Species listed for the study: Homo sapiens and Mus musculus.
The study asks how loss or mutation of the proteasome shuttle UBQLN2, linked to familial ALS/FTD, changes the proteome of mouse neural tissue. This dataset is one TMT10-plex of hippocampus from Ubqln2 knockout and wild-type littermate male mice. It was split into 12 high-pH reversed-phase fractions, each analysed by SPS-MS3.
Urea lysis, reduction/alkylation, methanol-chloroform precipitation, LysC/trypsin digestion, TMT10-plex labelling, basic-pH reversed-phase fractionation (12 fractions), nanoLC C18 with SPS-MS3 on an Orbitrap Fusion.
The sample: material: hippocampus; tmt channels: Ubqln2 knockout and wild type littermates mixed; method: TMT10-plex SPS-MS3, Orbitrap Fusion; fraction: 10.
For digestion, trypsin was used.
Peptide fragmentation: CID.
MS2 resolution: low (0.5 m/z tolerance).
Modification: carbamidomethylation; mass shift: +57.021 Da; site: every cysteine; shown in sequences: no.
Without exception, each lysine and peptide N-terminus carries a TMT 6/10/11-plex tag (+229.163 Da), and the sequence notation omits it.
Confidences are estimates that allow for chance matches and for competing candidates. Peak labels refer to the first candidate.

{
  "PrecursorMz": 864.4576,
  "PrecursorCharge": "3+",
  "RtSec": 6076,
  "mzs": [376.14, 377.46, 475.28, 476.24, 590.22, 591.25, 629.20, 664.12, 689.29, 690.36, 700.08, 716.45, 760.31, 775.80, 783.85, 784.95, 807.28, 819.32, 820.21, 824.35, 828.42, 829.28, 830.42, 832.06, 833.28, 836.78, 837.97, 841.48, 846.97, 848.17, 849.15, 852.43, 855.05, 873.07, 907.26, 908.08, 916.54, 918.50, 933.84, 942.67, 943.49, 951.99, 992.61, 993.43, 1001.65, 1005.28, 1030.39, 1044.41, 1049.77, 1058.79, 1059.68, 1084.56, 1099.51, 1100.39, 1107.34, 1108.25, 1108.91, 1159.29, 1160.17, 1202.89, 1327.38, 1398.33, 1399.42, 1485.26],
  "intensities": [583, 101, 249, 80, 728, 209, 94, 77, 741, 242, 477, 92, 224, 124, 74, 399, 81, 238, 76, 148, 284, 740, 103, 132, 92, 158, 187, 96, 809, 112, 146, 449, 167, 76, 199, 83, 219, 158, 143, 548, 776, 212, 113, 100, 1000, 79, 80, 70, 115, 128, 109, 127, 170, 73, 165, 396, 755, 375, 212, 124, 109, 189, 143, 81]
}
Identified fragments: 376.14 y1 | 475.28 y2 | 590.22 y3 | 689.29 y4 | 760.31 y5 | 918.50 y7 | 1005.28 y8 | 629.20 b4 | 829.28 b6 | 943.49 b7 | 1044.41 b8 | 1159.29 b9 | 664.12 b11 2+ | 700.08 b12 2+ | 916.54 b17 2+ | 951.99 b18 2+ | 1001.65 b19 2+ | 1058.79 b20 2+ | 1108.91 b21 2+ | 784.95 b14-H2O 2+ | 828.42 b15-H2O 2+ | 907.26 b17-H2O 2+ | 1099.51 b21-H2O 2+ | 476.24 y2 isotope | 591.25 y3 isotope | 690.36 y4 isotope | 830.42 b6 isotope | 1160.17 b9 isotope
Candidate: VNDASINTDPAASTSASAVDVK (firm, 99%)
Mods: only the fixed ones | Monoisotopic mass: 2590.3492 Da | Bonds covered: 14 of 21 | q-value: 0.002 | Protein: Tax1-binding protein 1 homolog (Tax1bp1, Q3UKC1) | Organism: Mus musculus | Measured neutral mass: 2590.351 Da